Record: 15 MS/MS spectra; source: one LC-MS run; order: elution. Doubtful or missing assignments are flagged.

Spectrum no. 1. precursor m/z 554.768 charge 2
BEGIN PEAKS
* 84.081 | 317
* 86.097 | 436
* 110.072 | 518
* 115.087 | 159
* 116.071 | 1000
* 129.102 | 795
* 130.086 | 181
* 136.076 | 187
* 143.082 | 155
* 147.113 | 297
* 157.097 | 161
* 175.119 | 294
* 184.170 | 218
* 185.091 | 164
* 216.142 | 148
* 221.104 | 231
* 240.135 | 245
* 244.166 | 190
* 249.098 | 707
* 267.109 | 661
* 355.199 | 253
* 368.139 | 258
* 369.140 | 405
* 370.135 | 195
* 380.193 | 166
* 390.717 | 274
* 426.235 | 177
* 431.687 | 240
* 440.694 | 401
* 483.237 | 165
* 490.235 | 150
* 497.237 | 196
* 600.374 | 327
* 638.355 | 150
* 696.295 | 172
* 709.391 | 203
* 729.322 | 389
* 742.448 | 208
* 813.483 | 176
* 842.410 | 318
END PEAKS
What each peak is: 116.07 y1 +P; 696.30 b6; 440.69 b8^2 +PS; 497.24 b9^2 +L; 431.69 b8-H2O^2; 84.08 Imm-K-NH3; 86.10 Imm-L/I; 110.07 Imm-H
Ranked matches: {"HAKEDDPSLP": "probable"}
Mods: none | Bond coverage: 3 of 9 | Source protein: Uncharacterized protein (Esi_0395_0011, D7G068) | Taxon: Ectocarpus siliculosus | Residues whose order the peaks leave open: H1-D6, P7-S8

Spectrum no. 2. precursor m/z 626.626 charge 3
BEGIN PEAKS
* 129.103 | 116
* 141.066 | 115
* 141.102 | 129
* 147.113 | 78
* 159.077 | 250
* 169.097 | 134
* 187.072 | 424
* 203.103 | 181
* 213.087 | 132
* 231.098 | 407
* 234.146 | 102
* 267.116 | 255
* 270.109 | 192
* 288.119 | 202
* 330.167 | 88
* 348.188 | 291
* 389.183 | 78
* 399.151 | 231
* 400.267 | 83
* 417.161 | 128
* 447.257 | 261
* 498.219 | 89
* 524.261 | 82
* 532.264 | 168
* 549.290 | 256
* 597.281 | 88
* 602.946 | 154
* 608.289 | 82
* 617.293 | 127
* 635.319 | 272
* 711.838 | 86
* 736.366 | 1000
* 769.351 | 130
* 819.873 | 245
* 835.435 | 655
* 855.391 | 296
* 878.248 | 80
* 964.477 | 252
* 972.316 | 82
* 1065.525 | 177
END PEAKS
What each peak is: 711.84 y13^2; 769.35 y14^2 +D; 819.87 y15^2 +T; 855.39 y16^2 +A; 602.95 y17^3 +P; 169.10 b2 +AP; 141.10 a2
Ranked matches: {"APATDDDESAADRPPPPR": "uncertain"}

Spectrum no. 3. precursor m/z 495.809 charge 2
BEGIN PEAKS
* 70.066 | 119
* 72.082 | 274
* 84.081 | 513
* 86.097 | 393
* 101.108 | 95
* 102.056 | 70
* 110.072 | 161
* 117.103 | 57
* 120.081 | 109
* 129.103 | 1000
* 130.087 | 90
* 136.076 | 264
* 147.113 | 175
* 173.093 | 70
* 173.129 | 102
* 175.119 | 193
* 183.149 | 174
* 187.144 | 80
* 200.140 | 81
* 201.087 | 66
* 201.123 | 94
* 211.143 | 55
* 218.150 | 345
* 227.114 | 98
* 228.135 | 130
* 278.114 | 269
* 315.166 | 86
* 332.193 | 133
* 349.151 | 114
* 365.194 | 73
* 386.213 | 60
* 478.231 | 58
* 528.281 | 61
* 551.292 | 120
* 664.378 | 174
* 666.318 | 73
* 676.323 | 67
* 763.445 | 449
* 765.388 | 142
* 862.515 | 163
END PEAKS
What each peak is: 175.12 y1 +R; 551.29 y4 +TQF; 664.38 y5 +L; 763.45 y6 +V; 862.52 y7 +V; 211.14 b2-NH3; 101.11 a1; 72.08 Imm-V; 84.08 Imm-K-NH3; 86.10 Imm-L/I; 120.08 Imm-F
Ranked matches: {"KVVLTQFR": "secure"}
Mods: none | Bond coverage: 5 of 7 | Source protein: Uncharacterized protein (Esi_0000_0006, D8LAS7) | Taxon: Ectocarpus siliculosus | Residues whose order the peaks leave open: T5-F7

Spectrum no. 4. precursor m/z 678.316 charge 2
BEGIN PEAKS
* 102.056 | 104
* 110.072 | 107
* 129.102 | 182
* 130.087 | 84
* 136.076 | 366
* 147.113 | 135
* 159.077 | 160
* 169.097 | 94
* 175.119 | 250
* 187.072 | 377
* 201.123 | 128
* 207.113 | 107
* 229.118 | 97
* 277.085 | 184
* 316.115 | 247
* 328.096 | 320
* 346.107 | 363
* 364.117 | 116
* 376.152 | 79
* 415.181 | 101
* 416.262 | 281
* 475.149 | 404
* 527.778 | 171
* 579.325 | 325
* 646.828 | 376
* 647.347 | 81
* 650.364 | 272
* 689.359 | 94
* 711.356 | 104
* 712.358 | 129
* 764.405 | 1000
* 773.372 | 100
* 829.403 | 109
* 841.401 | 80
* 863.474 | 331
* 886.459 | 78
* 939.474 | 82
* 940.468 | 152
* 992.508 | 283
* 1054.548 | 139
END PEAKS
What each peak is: 175.12 y1 +R; 416.26 y4 +GAL; 579.33 y5 +Y; 650.36 y6 +A; 764.41 y7 +N; 863.47 y8 +V; 992.51 y9 +E; 364.12 b3 +ESM[Oxidation]; 346.11 b3-H2O; 475.15 b4-H2O; 102.06 a1; 201.12 int(EV-CO); 229.12 int(EV); 277.09 int(M[Oxidation]E); 376.15 int(M[Oxidation]EV); 136.08 Imm-Y
Ranked matches: {"ESM[Oxidation]EVNAYGALR": "secure"}
Mods: oxidation on M3 | Bond coverage: 7 of 11 | Source protein: Short-chain alcohol dehydrogenase-like protein (Esi_0018_0108, D7FNL5) | Taxon: Ectocarpus siliculosus | Residues whose order the peaks leave open: E1-M3, G9-L11

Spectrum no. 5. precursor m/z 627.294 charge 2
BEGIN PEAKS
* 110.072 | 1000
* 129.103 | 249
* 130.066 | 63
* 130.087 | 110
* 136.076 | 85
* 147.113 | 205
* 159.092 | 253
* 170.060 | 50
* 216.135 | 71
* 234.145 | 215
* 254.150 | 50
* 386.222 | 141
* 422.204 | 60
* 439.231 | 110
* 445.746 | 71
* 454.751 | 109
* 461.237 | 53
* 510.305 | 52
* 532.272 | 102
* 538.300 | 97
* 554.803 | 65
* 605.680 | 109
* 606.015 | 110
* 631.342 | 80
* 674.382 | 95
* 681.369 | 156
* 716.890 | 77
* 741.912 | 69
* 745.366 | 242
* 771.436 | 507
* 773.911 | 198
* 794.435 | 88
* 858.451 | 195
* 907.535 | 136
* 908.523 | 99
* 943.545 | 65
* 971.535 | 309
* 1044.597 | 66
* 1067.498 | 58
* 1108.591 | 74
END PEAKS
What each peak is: 147.11 y1 +K; 461.24 y5; 532.27 y6 +A; 631.34 y7 +V; 1067.50 y11; 129.10 y1-H2O; 130.09 y1-NH3; 136.08 Imm-Y; 159.09 Imm-W
Ranked matches: {"WSDAYVAGADAK": "probable"}
Mods: none | Bond coverage: 5 of 11 | Source protein: FAD linked oxidase domain-containing protein (Esi_0523_0007, D7G3R7) | Taxon: Ectocarpus siliculosus | Residues whose order the peaks leave open: S2-Y5, G8-A11
Likely also present: RQM[Oxidation]VVDIIHPGVANVSK, charge 3, m/z 627.01; its peaks: 234.15 y2; 674.38 y7; 745.37 b6; 771.44 y8; 858.45 b7; 971.54 b8; 1108.59 b9

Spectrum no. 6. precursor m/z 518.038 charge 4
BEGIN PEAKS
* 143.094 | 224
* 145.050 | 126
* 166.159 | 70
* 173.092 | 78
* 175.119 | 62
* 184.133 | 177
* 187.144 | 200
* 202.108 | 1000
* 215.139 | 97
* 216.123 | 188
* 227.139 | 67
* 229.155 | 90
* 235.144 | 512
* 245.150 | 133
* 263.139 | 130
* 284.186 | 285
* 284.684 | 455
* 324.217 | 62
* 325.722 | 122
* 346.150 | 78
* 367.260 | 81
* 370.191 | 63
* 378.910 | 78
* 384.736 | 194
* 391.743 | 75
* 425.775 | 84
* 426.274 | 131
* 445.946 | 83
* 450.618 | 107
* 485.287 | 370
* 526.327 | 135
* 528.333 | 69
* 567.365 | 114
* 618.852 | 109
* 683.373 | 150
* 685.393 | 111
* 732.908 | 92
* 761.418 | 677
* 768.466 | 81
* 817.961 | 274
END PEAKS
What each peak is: 175.12 y1 +R; 618.85 y10^2; 683.37 y11^2 +E; 732.91 y12^2 +V; 761.42 y13^2 +G; 817.96 y14^2 +L; 263.14 b2 +YV; 235.14 a2
Ranked matches: {"YVATLGVEVRPLPFHTNR": "probable"}
Mods: none | Bond coverage: 7 of 17 | Source protein: GTP-binding nuclear protein (RAN, D7G7A6) | Taxon: Ectocarpus siliculosus | Residues whose order the peaks leave open: Y1-V2, A3-T4, V9-N17

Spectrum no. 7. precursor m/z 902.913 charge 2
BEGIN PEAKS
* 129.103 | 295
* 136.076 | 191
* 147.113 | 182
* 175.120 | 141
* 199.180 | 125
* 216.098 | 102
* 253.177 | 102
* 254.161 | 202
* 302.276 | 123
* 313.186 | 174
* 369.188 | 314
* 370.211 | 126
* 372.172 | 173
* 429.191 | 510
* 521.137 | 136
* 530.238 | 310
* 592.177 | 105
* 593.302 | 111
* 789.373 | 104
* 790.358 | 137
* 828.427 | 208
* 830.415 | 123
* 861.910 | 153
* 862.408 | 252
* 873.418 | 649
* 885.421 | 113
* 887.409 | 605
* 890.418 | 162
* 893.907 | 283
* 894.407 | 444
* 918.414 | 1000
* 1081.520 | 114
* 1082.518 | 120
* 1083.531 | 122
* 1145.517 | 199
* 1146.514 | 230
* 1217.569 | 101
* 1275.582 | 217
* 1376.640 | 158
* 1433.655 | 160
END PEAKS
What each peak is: 147.11 y1 +K; 1083.53 y9; 129.10 y1-H2O; 521.14 b4-NH3; 592.18 b5-NH3; 893.91 precursor-H2O^2; 894.41 precursor-NH3^2
Ranked matches: {"QM[Oxidation]M[Oxidation]DAIQEADKFFAK": "uncertain"}

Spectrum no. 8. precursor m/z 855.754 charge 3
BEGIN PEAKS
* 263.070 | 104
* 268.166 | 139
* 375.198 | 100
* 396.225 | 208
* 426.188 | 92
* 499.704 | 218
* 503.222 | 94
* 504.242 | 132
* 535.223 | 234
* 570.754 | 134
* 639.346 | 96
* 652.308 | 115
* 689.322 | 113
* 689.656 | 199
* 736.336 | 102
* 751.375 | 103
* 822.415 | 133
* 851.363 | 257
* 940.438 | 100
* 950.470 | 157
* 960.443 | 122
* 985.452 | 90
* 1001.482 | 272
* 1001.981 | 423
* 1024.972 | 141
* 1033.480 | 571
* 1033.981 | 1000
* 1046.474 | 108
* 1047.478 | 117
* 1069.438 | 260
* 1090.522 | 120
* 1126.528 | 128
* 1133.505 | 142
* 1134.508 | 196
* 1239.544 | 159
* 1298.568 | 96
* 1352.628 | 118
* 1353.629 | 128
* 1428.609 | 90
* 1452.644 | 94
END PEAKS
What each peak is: 652.31 y6; 751.38 y7 +V; 822.42 y8 +A; 950.47 y9 +Q
Ranked matches: {"TSDVKDQIELSGNDIQAVSM[Oxidation]TAAR": "uncertain"}
Likely also present: GRGGSTGYDM[Oxidation]AVALPGLQSGVEGDAEM[Oxidation]FKENNK, charge 4, m/z 855.15; its peaks: 375.20 y3; 504.24 y4; 736.34 b8; 851.36 b9; 1069.44 b11; 1239.54 b13; 1298.57 y11; 1352.63 b14

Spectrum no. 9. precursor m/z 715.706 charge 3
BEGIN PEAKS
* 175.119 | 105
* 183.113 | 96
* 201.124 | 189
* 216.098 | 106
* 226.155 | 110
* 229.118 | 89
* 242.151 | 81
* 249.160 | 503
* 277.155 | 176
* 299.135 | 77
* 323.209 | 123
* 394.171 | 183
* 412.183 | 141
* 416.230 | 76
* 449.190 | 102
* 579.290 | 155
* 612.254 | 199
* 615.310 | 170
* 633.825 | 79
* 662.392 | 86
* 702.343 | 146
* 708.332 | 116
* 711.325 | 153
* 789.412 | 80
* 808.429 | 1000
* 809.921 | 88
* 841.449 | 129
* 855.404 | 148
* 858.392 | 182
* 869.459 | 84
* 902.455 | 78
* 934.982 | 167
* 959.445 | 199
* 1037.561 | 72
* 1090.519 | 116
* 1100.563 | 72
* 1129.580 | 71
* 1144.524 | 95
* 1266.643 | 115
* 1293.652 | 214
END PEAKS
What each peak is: 615.31 y6; 702.34 y7 +S; 902.46 y9 +SI; 1129.58 y11 +NL; 1266.64 y12 +H; 633.83 y12^2; 869.46 y17^2; 934.98 y18^2 +M; 277.16 b2 +YI; 201.12 y2-NH3; 249.16 a2
Ranked matches: {"YIMSGTLIHNLSISPGENAK": "probable"}
Mods: none | Bond coverage: 7 of 19 | Source protein: Ribosomal protein L2 (rpl2, E6ZER9) | Taxon: Ectocarpus siliculosus | Residues whose order the peaks leave open: Y1-I2, S4-I8, N10-L11, S12-I13, P15-K20
Likely also present: EVNSVPPKPLEVFEYGPSR, charge 3, m/z 715.37; its peaks: 175.12 y1; 229.12 b2; 579.29 y5; 708.33 y6; 855.40 y7; 1293.65 y11

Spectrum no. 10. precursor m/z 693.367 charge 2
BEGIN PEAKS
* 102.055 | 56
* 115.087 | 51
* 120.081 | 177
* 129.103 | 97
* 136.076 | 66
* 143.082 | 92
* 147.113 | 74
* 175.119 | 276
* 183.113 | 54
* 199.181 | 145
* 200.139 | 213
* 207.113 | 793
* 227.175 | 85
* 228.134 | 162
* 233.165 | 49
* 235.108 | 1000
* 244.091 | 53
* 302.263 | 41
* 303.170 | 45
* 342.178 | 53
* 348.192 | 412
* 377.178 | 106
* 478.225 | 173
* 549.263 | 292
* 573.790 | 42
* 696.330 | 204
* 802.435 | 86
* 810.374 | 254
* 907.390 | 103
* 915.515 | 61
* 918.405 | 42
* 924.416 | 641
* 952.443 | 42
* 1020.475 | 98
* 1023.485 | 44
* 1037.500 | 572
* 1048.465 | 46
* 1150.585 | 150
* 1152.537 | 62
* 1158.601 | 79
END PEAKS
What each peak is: 147.11 y1 +K; 802.44 y8; 915.52 y9 +L; 1158.60 y11 +NE; 228.13 b2 +NL; 342.18 b3 +N; 129.10 y1-H2O; 200.14 a2; 102.06 Imm-E
Ranked matches: {"NLNELDAAADVIK": "probable"}
Mods: none | Bond coverage: 5 of 12 | Source protein: Uncharacterized protein (Esi_0189_0025, D7FPF1) | Taxon: Ectocarpus siliculosus | Residues whose order the peaks leave open: N1-L2, D6-I12
Likely also present: SFILNNFATSDR, charge 2, m/z 692.85; its peaks: 175.12 y1; 235.11 b2; 348.19 b3; 377.18 y3; 478.23 y4; 549.26 y5; 696.33 y6; 810.37 y7; 924.42 y8; 1037.50 y9; 1150.59 y10

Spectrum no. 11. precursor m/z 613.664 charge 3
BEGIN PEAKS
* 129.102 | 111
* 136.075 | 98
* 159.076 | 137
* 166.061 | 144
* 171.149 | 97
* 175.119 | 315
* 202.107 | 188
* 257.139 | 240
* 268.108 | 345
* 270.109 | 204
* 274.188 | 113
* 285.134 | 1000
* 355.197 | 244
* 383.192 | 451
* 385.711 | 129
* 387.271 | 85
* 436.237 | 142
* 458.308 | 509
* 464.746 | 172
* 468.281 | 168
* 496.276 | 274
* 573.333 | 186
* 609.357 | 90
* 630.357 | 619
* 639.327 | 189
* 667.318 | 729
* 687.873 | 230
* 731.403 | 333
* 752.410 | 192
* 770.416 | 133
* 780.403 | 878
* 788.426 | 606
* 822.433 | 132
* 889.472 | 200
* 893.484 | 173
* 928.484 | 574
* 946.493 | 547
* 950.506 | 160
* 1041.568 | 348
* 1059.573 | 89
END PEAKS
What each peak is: 175.12 y1 +R; 274.19 y2 +V; 387.27 y3 +L; 458.31 y4 +A; 573.33 y5 +D; 630.36 y6 +G; 731.40 y7 +T; 788.43 y8 +G; 889.47 y9 +T; 946.49 y10 +G; 1059.57 y11 +L; 285.13 b2 +FH; 667.32 b6; 780.40 b7 +I; 893.48 b8 +L; 950.51 b9 +G; 770.42 y8-H2O; 385.71 y8-H2O^2; 436.24 y9-H2O^2; 928.48 y10-H2O; 464.75 y10-H2O^2; 1041.57 y11-H2O; 257.14 a2; 639.33 a6; 752.41 a7; 159.08 int(GT); 270.11 int(PDG); 383.19 int(PDGL); 496.28 int(PDGLI); 609.36 int(PDGLIL)
Ranked matches: {"FHPDGLILGTGTGDALVR": "secure"}
Mods: none | Bond coverage: 13 of 17 | Source protein: Pre-mRNA-processing factor 19 (Esi_0089_0051, D7G8G6) | Taxon: Ectocarpus siliculosus | Residues whose order the peaks leave open: F1-H2, P3-L6

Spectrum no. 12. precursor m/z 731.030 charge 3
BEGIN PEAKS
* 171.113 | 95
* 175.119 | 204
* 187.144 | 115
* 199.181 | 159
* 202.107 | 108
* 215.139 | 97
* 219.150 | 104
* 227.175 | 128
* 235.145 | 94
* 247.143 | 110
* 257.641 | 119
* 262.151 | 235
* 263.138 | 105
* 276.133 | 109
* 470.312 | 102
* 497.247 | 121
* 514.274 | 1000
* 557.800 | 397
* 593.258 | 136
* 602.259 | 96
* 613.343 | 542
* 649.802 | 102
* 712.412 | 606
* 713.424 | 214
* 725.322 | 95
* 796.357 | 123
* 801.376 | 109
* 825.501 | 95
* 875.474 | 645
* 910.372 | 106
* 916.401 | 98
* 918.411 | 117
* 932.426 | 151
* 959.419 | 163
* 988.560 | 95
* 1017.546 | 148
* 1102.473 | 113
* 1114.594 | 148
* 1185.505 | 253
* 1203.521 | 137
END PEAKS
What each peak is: 175.12 y1 +R; 514.27 y4 +PQN; 257.64 y4^2; 613.34 y5 +V; 712.41 y6 +V; 875.47 y7 +Y; 988.56 y8 +L; 801.38 b8; 916.40 b9 +D; 1102.47 b11 +GE; 1203.52 b12 +T; 497.25 y4-NH3; 1185.51 b12-H2O; 187.14 int(TL-CO); 215.14 int(TL); 235.15 int(YV-CO); 263.14 int(YV)
Ranked matches: {"VPSMASVEDGETLYVVPQNR": "probable"}
Mods: none | Bond coverage: 9 of 19 | Source protein: Fe2OG dioxygenase domain-containing protein (Esi_0148_0058, D8LFE8) | Taxon: Ectocarpus siliculosus | Residues whose order the peaks leave open: V1-E8, G10-E11, P17-N19

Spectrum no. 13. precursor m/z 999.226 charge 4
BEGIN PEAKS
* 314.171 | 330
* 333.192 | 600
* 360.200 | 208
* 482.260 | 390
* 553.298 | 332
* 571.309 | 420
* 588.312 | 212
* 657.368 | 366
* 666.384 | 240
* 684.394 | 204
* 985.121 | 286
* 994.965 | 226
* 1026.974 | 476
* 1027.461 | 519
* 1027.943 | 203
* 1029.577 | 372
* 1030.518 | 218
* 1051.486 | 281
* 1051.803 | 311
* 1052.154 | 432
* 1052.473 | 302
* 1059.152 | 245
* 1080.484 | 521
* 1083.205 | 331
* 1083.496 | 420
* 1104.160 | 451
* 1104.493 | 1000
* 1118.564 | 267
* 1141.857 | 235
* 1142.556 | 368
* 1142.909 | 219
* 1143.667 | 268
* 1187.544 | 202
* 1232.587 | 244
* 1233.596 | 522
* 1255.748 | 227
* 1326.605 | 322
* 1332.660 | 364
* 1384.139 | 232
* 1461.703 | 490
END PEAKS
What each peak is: 333.19 y2 +WK; 1026.97 y18^2; 1051.49 y28^3; 1080.48 y29^3 +S; 1104.16 y30^3 +A; 1141.86 y31^3 +L; 571.31 b6; 684.39 b7 +L; 482.26 b5-H2O; 553.30 b6-H2O; 666.38 b7-H2O; 994.97 precursor-NH3^4; 314.17 int(IEA); 1104.49 y30^3 M+1
Ranked matches: {"ASVIEALASAEWDAEQAAKPAVDESKEM[Oxidation]EVIM[Oxidation]GGDWK": "uncertain"}

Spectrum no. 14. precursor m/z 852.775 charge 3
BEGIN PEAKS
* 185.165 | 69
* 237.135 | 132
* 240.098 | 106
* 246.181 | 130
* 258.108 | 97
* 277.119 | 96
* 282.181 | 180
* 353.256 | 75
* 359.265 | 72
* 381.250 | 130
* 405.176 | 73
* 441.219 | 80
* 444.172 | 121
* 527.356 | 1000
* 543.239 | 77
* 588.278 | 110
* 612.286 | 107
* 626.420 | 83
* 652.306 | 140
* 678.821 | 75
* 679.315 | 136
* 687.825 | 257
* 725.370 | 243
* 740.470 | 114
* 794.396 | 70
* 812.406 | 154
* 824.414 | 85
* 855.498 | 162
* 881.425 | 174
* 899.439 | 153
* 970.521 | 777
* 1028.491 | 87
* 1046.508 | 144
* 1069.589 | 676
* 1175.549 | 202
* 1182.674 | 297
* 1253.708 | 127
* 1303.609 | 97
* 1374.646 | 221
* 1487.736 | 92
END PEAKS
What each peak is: 246.18 y2 +VK; 359.27 y3 +L; 527.36 y5 +PA; 626.42 y6 +V; 740.47 y7 +N; 855.50 y8 +D; 970.52 y9 +D; 1069.59 y10 +V; 1182.67 y11 +L; 1253.71 y12 +A; 237.14 b2 +VH; 612.29 b6; 725.37 b7 +L; 812.41 b8 +S; 899.44 b9 +S; 1046.51 b10 +F; 1175.55 b11 +E; 588.28 b11^2; 1303.61 b12 +Q; 652.31 b12^2; 1374.65 b13 +A; 687.83 b13^2; 1487.74 b14 +L; 794.40 b8-H2O; 881.43 b9-H2O; 1028.49 b10-H2O; 678.82 b13-H2O^2; 679.32 b13-NH3^2; 240.10 int(EQ-H2O); 258.11 int(EQ); 277.12 int(FE); 282.18 int(PAL); 381.25 int(VPAL); 405.18 int(FEQ); 444.17 int(VDDN)
Ranked matches: {"VHGFGNLSSFEQALVDDNVPALVK": "secure"}
Mods: none | Bond coverage: 17 of 23 | Source protein: Malate dehydrogenase (MDH4, D8LQM3) | Taxon: Ectocarpus siliculosus | Residues whose order the peaks leave open: V1-H2, G3-N6, P20-A21, V23-K24

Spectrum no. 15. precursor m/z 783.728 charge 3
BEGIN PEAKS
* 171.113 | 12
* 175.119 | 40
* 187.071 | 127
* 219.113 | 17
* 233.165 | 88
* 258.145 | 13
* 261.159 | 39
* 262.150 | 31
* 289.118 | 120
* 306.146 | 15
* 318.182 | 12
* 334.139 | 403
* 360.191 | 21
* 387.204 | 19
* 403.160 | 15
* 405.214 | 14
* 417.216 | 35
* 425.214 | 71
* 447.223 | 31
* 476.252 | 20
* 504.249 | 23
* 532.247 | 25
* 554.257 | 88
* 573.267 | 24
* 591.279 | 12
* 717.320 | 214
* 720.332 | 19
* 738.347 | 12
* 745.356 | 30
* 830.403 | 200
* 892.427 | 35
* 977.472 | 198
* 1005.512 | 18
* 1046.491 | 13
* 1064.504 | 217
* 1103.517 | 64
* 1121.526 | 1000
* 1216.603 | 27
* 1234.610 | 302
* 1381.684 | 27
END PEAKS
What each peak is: 175.12 y1 +R; 417.22 y4 +GGQ; 532.25 y5 +D; 745.36 y7 +NV; 892.43 y8 +F; 1005.51 y9 +L; 171.11 b2 +LG
Ranked matches: {"LGGVVAIAAATEMC[Carbamidomethyl]LFNVDGGQR": "probable"}
Mods: carbamidomethylation on C14 | Bond coverage: 7 of 22 | Source protein: Prohibitin (Phb1, D7FVV6) | Taxon: Ectocarpus siliculosus | Residues whose order the peaks leave open: L1-G2, G3-C14, N17-V18, G20-Q22

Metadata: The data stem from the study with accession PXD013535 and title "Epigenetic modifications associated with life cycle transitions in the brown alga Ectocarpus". Organism: Ectocarpus siliculosus. Sample details: strain: Ec32; material: histones from isolated nuclei; extract: acid-extracted histones, SDS-PAGE gel band, protease digest. Protein cleavage by trypsin. Data were collected with HCD fragmentation on Q Exactive HF-X.